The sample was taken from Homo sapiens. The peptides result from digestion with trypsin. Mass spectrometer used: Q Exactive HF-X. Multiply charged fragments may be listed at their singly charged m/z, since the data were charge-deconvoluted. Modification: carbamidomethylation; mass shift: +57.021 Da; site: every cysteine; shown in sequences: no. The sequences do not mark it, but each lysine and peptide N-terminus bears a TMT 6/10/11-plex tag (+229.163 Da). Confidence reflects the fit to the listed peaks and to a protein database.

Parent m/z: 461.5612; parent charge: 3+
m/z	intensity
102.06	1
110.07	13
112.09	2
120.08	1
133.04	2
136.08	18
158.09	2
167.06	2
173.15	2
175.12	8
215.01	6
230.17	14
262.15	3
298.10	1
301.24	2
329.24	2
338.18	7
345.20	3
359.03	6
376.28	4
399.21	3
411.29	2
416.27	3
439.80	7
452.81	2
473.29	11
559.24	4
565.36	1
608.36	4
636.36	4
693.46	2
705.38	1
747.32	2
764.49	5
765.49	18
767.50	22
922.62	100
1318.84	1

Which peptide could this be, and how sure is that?
#1 VSGYSTCHSR - 99%

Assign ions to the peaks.
110.07 = Imm-H | 112.09 = Imm-R-NH3 | 133.04 = Imm-C(cam) | 136.08 = Imm-Y | 158.09 = y1-NH3 | 175.12 = y1 | 230.17 = cleaved tag | 262.15 = y2 | 301.24 = a1 | 329.24 = b1 | 399.21 = y3 | 416.27 = b2 | 473.29 = b3 | 559.24 = y4 | 608.36 = a4 | 636.36 = b4 | 705.38 = b5-H2O | 747.32 = y6

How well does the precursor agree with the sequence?
The theoretical m/z is 461.5610, which gives an error of +0.5 ppm.

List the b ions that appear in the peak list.
b1, b2, b3 and b4.

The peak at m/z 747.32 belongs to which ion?
mz=747.32; ion=y6; description=the last 6 residues (STCHSR), charge 1+